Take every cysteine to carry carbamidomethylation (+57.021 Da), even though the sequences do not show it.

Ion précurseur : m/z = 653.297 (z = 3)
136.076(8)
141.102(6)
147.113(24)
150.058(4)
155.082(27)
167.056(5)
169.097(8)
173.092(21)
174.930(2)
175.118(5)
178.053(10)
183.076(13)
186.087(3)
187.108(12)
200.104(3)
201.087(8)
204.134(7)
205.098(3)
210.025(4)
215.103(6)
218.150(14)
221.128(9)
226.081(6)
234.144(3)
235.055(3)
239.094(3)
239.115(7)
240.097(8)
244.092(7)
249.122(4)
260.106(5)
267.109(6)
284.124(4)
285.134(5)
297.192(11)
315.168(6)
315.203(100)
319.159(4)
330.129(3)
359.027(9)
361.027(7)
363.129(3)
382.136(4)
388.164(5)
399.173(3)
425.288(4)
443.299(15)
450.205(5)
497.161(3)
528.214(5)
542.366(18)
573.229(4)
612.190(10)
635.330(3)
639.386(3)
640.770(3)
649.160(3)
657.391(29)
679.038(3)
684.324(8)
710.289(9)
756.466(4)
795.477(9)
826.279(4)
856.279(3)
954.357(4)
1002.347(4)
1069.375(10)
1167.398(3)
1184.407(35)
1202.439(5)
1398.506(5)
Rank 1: EAENFHEDDDVDVKPAK
Probability: 0.99
Next best: -
Modified residues: none; Cleavages seen: 10 of 16; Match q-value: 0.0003; Precursor neutral mass: 1956.869 Da; Order not shown by the fragments: E1-A2, N4-F5, H6-D10
Assignments:
147.113 y1
218.150 y2
315.203 y3
443.299 y4
542.366 y5
657.391 y6
756.466 y7
684.324 y12++
201.087 b2
330.129 b3
297.192 y3-H2O
425.288 y4-H2O
639.386 y6-H2O
183.076 b2-H2O
573.229 b5-H2O
710.289 b6-H2O
954.357 b8-H2O
1069.375 b9-H2O
1184.407 b10-H2O
1398.506 b12-H2O
173.092 a2
141.102 internal PA-CO
169.097 internal PA
187.108 internal DV-CO
215.103 internal DV
226.081 internal EN-H2O
239.115 internal HE-CO
244.092 internal EN
267.109 internal HE
285.134 internal FH
382.136 internal HED
497.161 internal HEDD

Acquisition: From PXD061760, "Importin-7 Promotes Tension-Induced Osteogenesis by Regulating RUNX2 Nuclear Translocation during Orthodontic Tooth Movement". The sample was prepared from Rattus norvegicus. The sample: material: bone marrow mesenchymal stem cells (lysate); pull-down: IgG control; extract: immunoprecipitate. Enzymatic digestion was performed using trypsin. Analysis was carried out on Q Exactive. Multiply charged fragments may be listed at their singly charged m/z, since the data were charge-deconvoluted.